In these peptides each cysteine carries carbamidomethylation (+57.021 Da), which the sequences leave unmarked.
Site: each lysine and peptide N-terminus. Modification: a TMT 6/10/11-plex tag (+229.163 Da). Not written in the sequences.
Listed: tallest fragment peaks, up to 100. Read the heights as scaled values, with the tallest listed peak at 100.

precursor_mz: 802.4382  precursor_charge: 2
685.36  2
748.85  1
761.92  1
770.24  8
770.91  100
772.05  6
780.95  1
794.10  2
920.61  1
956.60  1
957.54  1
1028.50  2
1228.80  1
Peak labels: no ion series assigned
Top hit: M(ox)SIAGLTPANVER
Reliability: low
Precursor neutral mass: 1602.862 Da

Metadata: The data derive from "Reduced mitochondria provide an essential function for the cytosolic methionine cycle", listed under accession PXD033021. The sample is from Paratrimastix pyriformis. Sample details: material: cells; tmt channels: differential centrifugation subcellular fractions (LOPIT). The peptides result from digestion with trypsin. Instrument used: Orbitrap Fusion. Fragmentation used: CID. The fragment scans are low resolution (about ±0.5 m/z).